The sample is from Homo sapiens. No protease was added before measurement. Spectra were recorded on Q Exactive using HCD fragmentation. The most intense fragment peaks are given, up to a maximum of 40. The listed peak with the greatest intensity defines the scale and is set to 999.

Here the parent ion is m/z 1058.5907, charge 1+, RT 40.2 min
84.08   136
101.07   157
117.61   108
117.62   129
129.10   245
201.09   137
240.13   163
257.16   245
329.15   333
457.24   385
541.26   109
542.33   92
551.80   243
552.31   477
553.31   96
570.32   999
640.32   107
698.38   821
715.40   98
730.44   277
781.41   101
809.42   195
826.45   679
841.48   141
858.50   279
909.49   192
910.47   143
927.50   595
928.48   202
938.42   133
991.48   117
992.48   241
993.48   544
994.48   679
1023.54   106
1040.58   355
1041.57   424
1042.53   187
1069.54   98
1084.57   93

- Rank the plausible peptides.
  * AEQKLQQTL, highly likely, 90%

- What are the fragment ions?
  570.32 → b5
698.38 → b6
826.45 → b7
927.50 → b8
552.31 → b5-18
1041.57 → parent-17
457.24 → b4
1040.58 → parent-18
329.15 → b3
858.50 → y7
730.44 → y6
257.16 → internal QK
809.42 → b7-17
909.49 → b8-18
101.07 → imm(Q)
910.47 → b8-17
841.48 → y7-17
201.09 → b2
84.08 → imm(K-17)
553.31 → b5-17
542.33 → a5

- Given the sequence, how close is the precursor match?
  The theoretical value, m/z 1058.5840, yields a relative error of +6.3 ppm.

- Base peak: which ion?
  m/z: 570.32 | Ion: b5 | Description: the first 5 residues (AEQKL), charge 1+